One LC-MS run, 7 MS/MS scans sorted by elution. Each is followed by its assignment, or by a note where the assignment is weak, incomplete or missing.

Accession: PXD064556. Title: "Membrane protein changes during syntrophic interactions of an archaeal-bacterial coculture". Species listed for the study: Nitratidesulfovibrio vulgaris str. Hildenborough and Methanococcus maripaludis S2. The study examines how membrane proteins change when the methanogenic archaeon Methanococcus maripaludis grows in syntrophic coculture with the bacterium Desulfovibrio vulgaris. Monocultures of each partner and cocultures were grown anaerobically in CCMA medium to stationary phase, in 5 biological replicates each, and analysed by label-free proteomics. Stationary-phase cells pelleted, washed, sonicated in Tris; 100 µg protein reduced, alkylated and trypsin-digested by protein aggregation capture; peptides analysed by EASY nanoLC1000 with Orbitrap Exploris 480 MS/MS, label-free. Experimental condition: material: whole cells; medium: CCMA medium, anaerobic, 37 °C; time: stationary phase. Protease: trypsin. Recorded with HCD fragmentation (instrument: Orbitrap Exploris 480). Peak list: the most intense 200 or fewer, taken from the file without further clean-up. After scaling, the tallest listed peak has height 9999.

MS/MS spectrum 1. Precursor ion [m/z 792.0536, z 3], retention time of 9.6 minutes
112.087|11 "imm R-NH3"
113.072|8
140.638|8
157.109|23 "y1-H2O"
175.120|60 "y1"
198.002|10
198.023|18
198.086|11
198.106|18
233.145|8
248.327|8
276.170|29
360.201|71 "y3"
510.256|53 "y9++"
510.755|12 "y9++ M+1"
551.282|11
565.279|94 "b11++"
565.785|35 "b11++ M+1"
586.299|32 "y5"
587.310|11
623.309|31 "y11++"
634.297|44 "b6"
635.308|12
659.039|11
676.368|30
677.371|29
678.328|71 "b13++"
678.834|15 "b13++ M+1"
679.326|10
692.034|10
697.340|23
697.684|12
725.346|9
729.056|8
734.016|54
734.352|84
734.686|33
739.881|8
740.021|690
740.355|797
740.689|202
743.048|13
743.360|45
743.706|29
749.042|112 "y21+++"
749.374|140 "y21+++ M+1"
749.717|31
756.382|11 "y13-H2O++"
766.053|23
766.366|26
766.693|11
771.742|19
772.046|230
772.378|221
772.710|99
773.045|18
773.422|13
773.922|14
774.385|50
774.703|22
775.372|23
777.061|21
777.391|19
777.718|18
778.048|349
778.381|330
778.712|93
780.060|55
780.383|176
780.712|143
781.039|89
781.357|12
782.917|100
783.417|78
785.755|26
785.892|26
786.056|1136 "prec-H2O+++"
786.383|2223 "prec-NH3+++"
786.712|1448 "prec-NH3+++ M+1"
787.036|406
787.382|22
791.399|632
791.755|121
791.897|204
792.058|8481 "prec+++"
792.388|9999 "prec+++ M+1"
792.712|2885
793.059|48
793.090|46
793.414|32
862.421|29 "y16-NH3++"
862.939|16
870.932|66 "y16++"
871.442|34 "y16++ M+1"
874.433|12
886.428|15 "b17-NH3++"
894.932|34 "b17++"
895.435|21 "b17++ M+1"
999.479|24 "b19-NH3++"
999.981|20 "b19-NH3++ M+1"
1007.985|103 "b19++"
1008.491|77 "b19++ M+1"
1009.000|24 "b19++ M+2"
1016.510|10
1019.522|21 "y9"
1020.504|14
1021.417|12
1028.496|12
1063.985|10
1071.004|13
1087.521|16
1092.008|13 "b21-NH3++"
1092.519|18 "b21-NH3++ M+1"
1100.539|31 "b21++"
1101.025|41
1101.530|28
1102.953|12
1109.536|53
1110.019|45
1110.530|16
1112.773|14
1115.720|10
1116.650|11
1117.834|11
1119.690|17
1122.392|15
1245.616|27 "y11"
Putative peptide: EAGGYRPGGQRPEGGYRPEGQR (0.90)
Mods: none | Molecular formula: C99H152N36O33 | Error: +2.8 ppm | Cleavages seen: 7 of 21 | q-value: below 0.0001 | Protein: Translation initiation factor IF-2 (infB, Q72ER1)

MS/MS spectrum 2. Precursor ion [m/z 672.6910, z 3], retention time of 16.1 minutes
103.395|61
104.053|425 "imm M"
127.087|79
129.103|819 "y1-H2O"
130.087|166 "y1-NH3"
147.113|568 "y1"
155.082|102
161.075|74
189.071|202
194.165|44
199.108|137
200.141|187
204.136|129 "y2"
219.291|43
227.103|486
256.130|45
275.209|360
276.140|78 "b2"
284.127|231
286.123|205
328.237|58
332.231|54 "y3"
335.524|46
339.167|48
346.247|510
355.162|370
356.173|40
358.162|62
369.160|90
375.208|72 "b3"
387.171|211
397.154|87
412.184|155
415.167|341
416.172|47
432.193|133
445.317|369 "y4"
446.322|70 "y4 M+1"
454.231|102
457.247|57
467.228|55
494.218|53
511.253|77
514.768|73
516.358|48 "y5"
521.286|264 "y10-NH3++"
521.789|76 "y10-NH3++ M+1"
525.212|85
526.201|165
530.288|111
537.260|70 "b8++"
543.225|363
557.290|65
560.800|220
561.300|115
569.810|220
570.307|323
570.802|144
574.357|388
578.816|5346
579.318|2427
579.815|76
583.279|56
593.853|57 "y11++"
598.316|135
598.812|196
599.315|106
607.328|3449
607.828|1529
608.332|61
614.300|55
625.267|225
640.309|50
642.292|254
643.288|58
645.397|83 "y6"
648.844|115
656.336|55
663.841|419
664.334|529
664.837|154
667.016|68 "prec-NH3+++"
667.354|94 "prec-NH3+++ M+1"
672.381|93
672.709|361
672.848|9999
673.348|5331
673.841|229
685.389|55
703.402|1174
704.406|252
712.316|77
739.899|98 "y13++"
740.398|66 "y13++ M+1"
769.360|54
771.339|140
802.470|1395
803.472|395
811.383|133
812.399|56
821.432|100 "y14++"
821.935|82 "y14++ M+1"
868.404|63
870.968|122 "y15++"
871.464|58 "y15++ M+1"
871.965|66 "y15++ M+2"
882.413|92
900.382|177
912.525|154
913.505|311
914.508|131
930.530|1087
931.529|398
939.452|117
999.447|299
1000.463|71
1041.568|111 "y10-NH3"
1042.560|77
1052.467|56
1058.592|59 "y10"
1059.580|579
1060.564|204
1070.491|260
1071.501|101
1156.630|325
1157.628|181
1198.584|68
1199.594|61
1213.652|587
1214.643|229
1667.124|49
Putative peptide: M(ox)KVYYEKDANLEALKGK (0.90)
Mods: oxidation on M1 | Molecular formula: C90H146N22O28S | Error: +5.7 ppm | Cleavages seen: 12 of 16 | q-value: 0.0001 | Protein: Ketol-acid reductoisomerase (NADP(+)) (ilvC, Q72CA6)
Further peaks fit a co-eluting peptide: MGPEQVEEVAKK, 2+, precursor 672.85. Ions: 189.071 b2; 275.209 y2; 286.123 b3; 346.247 y3; 415.167 b4; 543.225 b5; 574.357 y5; 642.292 b6; 703.402 y6; 771.339 b7; 802.470 y7; 900.382 b8; 930.530 y8; 999.447 b9; 1059.580 y9; 1070.491 b10; 1156.630 y10; 1198.584 b11; 1213.652 y11

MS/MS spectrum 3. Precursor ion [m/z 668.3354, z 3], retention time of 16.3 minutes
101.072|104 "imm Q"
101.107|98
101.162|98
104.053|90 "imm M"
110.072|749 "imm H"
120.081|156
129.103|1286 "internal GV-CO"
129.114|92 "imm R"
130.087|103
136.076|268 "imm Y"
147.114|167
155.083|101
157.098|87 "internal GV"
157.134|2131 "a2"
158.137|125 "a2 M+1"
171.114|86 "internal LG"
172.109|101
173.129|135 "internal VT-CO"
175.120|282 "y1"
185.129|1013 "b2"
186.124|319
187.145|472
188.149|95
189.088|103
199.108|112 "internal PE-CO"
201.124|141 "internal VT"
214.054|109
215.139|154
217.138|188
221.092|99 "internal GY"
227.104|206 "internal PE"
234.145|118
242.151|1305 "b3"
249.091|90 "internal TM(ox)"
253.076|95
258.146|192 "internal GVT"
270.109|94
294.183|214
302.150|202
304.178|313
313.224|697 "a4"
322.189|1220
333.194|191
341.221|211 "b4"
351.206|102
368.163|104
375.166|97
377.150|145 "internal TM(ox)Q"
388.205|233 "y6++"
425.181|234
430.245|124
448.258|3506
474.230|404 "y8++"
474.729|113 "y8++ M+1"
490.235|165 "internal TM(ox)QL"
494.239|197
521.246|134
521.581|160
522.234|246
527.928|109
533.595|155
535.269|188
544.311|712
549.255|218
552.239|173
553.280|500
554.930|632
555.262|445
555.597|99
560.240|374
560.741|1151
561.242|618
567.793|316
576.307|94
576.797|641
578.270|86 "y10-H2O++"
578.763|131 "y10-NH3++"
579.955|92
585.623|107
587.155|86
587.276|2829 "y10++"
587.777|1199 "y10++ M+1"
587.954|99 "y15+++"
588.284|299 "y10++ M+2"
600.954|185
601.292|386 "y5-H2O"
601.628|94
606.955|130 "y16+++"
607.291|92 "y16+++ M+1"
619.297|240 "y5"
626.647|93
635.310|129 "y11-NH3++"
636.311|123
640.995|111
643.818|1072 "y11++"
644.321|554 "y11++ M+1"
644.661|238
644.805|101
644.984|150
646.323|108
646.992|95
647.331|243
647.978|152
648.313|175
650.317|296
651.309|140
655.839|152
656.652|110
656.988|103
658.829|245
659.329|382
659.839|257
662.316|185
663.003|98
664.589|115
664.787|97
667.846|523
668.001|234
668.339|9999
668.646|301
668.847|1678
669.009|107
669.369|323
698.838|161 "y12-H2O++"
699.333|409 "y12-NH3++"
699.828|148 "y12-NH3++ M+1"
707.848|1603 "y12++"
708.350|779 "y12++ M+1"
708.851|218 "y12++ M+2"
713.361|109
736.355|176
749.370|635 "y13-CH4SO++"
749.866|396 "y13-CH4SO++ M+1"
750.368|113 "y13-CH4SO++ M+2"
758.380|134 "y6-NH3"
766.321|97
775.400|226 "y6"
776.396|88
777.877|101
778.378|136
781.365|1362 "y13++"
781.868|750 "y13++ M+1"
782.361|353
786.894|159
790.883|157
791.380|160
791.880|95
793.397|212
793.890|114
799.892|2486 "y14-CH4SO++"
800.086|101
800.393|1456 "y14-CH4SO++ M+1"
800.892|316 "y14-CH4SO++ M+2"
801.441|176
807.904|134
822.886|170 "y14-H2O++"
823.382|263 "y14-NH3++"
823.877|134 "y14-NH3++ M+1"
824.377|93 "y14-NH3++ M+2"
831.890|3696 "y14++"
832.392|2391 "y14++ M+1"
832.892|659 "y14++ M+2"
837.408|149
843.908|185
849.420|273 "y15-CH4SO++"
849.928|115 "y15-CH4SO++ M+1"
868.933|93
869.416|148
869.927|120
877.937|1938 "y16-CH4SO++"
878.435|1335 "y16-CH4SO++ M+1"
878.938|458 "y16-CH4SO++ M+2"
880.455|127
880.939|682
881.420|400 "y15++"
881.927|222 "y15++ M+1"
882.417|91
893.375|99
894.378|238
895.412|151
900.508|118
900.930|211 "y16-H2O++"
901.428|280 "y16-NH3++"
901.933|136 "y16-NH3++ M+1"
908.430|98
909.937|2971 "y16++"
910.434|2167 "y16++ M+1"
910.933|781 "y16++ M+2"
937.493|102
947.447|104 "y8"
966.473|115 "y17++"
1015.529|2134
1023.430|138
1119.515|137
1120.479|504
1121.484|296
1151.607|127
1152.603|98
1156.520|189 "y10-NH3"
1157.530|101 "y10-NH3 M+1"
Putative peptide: ALGVTM(ox)QLPEGDRHGYSR (0.99)
Mods: oxidation on M6 | Molecular formula: C84H135N27O28S | Error: +7.6 ppm | Cleavages seen: 12 of 17 | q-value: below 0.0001 | Protein: ATP-dependent zinc metalloprotease FtsH (ftsH, Q72CK5)

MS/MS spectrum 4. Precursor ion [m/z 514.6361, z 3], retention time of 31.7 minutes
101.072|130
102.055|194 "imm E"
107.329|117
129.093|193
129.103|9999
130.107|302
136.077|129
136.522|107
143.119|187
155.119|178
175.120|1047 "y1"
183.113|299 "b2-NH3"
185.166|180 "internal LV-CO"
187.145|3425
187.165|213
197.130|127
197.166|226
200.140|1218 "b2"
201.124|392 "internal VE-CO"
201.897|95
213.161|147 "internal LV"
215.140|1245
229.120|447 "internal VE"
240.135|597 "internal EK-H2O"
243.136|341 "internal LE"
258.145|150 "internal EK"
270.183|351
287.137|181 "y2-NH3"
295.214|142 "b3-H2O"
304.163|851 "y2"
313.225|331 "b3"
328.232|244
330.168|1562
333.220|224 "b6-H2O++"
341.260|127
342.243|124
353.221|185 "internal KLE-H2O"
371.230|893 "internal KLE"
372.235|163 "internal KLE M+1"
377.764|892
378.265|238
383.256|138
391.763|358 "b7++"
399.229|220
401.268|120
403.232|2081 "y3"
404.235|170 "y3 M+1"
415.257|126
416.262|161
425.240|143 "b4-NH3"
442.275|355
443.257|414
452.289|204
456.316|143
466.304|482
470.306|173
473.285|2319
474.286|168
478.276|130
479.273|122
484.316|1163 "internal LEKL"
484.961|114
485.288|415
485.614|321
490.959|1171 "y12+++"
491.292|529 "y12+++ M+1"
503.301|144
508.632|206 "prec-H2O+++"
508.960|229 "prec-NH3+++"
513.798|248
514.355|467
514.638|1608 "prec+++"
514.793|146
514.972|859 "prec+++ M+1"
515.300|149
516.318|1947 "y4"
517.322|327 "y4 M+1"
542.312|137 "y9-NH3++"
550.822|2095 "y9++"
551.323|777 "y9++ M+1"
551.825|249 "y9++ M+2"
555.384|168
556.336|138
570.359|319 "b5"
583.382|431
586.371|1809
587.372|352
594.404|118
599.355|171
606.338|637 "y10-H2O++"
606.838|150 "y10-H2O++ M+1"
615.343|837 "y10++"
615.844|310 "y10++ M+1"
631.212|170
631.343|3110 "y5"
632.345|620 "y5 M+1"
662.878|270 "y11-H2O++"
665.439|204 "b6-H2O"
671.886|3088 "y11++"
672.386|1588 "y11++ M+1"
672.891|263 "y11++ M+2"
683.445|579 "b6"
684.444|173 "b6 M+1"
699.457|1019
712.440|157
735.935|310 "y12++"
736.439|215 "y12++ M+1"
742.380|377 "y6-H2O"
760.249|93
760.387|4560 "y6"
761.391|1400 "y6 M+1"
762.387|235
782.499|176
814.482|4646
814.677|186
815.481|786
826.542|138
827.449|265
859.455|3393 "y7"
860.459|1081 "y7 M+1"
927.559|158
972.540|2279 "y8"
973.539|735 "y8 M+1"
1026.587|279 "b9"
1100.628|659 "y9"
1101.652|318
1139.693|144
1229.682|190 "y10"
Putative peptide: AKLEKLVEDLVER (0.99)
Mods: none | Molecular formula: C68H120N18O22 | Error: +2.6 ppm | Cleavages seen: 12 of 12 | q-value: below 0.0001 | Protein: Chaperone protein DnaK (dnaK, Q72DW8)
Further peaks fit a co-eluting peptide: TLDLIGQLR, 2+, precursor 514.81. Ions: 215.140 b2; 330.168 b3; 416.262 y3; 473.285 y4; 556.336 b5; 586.371 y5; 699.457 y6; 814.482 y7

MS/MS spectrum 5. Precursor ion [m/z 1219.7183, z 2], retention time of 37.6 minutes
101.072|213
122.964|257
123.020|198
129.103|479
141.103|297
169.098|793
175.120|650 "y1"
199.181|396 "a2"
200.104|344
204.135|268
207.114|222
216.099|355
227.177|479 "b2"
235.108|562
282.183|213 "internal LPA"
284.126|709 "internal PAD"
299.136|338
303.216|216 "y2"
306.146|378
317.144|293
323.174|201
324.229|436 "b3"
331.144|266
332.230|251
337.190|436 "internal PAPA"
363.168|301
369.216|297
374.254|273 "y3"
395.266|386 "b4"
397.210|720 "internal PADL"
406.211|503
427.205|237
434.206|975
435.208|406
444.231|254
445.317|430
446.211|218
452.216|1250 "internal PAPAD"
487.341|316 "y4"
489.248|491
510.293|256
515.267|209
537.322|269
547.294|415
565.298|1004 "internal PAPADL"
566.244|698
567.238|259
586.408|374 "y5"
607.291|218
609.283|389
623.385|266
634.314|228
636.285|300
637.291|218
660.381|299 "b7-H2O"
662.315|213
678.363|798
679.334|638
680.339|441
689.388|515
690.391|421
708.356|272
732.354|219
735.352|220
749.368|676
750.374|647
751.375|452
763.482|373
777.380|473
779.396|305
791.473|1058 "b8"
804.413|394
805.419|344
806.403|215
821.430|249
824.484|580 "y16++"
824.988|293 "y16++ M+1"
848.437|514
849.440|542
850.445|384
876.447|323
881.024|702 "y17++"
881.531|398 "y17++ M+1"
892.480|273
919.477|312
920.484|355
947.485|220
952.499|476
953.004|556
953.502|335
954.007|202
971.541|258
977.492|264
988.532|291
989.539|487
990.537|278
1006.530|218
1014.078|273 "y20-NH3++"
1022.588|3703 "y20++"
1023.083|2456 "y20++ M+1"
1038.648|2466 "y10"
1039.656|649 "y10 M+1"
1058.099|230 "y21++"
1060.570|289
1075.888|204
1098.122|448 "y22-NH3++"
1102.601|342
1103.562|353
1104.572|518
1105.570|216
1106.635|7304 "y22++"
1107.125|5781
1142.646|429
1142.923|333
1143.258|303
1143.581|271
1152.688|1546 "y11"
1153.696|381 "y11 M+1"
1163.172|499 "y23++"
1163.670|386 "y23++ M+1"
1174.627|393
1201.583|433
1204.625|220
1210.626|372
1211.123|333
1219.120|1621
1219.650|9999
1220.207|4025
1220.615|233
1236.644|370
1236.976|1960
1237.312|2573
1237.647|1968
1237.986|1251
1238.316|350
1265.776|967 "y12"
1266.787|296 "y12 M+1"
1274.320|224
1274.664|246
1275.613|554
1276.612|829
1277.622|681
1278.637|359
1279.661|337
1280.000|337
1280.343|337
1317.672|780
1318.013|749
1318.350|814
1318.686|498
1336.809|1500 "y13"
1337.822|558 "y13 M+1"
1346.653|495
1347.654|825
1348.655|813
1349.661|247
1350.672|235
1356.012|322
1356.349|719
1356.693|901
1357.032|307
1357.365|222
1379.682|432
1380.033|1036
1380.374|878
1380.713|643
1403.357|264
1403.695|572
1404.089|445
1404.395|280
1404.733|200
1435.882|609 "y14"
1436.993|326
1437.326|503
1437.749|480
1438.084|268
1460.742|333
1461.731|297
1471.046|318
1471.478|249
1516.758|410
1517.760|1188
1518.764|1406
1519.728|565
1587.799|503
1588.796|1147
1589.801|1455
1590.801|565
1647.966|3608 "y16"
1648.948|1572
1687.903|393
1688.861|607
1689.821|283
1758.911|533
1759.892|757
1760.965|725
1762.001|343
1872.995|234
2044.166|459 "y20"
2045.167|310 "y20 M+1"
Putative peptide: LLPAPADLPDVALNPNAAVVLAKR (0.99)
Mods: none | Molecular formula: C111H188N30O31 | Error: +6.7 ppm | Cleavages seen: 16 of 23 | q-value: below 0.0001 | Protein: Vitamin B12-dependent ribonucleotide reductase (DVU_3379, Q725P5)

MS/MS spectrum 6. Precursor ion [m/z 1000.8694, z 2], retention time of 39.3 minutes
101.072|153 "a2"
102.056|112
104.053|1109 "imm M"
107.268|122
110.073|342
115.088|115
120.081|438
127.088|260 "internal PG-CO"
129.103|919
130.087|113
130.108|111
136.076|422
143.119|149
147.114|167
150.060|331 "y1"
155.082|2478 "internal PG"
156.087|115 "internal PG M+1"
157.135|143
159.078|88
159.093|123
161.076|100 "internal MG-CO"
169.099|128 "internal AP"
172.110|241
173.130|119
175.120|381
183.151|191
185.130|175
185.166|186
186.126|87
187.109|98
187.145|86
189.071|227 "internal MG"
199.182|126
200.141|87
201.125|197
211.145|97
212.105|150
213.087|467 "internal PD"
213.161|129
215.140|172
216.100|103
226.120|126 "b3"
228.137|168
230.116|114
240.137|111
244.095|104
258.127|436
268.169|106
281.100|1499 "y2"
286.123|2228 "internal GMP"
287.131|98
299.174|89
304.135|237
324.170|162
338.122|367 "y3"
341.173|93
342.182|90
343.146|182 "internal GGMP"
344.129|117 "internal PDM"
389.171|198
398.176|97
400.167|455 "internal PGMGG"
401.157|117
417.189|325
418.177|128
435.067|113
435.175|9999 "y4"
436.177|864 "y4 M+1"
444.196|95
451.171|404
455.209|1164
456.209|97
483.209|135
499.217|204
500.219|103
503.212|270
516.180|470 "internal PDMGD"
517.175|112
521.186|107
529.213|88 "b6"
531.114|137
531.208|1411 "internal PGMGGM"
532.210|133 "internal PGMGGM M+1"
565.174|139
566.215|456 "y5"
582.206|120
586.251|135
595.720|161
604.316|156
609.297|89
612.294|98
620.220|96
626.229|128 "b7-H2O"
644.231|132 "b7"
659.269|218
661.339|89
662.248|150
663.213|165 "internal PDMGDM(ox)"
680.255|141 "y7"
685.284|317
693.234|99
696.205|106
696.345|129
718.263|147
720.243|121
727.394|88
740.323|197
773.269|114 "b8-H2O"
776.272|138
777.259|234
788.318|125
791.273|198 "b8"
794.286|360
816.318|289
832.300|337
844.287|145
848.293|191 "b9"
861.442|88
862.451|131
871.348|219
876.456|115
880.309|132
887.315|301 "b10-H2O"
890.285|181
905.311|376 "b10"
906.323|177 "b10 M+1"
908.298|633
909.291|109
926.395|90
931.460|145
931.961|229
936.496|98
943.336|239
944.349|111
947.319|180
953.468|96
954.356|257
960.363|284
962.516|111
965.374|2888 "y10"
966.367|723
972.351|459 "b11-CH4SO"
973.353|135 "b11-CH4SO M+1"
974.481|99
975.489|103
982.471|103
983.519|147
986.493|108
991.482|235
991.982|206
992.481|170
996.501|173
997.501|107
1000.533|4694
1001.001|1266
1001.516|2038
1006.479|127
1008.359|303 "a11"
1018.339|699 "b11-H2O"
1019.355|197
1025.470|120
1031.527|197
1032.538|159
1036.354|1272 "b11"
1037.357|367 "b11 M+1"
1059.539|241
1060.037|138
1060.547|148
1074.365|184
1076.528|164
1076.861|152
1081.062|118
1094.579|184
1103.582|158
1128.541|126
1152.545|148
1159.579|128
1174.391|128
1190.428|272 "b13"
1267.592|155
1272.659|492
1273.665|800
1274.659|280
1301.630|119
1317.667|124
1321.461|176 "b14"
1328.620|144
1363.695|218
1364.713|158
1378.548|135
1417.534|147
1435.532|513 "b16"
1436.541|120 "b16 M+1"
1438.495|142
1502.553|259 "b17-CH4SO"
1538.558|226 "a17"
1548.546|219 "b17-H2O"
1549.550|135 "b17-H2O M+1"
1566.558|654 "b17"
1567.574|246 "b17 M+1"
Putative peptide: GAPDMGDM(ox)GGMPGMGGMPGMM (0.60); or GAPDM(ox)GDMGGMPGMGGMPGMM (0.35)

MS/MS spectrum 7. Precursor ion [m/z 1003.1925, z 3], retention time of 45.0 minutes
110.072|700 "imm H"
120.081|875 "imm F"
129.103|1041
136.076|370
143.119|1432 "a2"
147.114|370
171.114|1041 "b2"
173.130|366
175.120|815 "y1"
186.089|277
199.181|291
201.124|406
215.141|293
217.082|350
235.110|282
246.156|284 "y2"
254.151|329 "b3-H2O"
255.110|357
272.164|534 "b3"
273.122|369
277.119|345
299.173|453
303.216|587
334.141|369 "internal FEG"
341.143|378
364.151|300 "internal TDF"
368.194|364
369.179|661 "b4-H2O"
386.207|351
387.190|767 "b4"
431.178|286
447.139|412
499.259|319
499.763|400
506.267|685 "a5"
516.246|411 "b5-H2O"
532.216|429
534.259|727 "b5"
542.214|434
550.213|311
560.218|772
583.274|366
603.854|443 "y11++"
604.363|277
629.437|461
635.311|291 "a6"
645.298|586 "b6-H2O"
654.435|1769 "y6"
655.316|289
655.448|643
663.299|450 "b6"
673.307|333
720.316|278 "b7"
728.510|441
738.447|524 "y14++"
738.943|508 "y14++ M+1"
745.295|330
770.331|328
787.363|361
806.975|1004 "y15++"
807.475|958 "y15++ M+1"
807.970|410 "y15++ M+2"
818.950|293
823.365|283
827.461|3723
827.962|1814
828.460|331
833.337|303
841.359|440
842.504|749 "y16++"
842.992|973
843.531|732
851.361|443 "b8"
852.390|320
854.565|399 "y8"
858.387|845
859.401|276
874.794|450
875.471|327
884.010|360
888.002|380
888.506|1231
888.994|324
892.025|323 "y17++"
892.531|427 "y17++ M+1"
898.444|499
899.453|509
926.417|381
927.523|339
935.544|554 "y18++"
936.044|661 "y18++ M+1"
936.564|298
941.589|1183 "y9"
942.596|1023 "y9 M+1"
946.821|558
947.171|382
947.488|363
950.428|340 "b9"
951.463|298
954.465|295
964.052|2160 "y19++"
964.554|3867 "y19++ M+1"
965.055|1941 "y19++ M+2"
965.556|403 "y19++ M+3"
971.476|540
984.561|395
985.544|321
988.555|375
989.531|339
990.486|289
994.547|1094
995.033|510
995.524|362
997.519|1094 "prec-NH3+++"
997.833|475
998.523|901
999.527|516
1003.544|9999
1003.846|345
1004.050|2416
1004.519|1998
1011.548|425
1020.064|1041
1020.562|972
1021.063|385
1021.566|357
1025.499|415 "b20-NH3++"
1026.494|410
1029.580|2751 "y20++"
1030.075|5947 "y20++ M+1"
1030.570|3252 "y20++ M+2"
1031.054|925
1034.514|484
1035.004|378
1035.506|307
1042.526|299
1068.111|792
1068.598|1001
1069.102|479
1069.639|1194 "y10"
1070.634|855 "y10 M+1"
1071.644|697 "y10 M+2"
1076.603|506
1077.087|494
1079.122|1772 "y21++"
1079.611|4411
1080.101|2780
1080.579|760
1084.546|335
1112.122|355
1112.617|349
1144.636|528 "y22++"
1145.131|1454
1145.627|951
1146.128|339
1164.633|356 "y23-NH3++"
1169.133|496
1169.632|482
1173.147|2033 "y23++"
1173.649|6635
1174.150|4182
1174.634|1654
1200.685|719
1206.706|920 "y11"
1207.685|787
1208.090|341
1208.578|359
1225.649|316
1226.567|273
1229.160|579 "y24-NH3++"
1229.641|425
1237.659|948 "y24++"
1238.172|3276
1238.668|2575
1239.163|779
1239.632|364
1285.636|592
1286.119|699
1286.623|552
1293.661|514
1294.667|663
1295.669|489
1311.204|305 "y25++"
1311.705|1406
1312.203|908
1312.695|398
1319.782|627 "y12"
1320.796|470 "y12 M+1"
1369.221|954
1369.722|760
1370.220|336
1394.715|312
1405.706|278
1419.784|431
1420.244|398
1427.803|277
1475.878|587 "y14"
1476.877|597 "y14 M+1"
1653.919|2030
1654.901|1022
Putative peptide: GLTDFEGMVMGSVAHGVLHQSTVPVLVAR (0.99)
Mods: none | Molecular formula: C132H215N37O39S2 | Error: +4.6 ppm | Cleavages seen: 22 of 28 | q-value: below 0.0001 | Protein: Universal stress protein family (DVU_0423, Q72EZ5)